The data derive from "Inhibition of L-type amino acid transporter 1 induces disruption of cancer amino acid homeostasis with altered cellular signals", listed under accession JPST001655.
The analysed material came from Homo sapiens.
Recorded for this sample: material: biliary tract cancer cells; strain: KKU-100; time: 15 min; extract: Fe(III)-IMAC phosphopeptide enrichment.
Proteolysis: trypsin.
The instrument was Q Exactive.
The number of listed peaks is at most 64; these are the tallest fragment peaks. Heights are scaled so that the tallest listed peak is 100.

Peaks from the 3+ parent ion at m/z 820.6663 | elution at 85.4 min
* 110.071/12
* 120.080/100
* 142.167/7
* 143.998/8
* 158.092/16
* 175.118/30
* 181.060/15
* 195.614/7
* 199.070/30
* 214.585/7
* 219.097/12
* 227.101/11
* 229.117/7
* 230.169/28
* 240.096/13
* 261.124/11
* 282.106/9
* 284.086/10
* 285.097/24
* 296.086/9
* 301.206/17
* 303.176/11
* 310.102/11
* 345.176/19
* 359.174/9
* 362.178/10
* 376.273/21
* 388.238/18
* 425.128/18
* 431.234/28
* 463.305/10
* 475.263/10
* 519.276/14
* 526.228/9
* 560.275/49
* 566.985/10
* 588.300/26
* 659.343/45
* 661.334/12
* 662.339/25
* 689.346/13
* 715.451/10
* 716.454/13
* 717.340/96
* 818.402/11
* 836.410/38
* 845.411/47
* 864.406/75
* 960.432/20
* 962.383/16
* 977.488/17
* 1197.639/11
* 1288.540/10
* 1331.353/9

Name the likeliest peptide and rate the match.
(tmt)-ASMS(ph)EFLES(ph)EDGEVEQQR
Certainty: 0.99

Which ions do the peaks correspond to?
{"imm(F)": 120.080, "y1-NH3+": 158.092, "y1+": 175.118, "internal EV": 229.117, "tag ion": 230.169, "b1+": 301.206, "y2+": 303.176, "b2+": 388.238, "y3+": 431.234, "b3+": 519.276, "y4+": 560.275, "b4-H3PO4+": 588.300, "y5+": 659.343, "b5-H3PO4+": 717.340, "y7+": 845.411, "b6-H3PO4+": 864.406, "y8+": 960.432, "b6+": 962.383, "b7-H3PO4+": 977.488}

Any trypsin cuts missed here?
No missed cleavages.

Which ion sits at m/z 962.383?
It is b6+ at m/z 962.383: the first 6 residues (ASMSEF), charge 1+.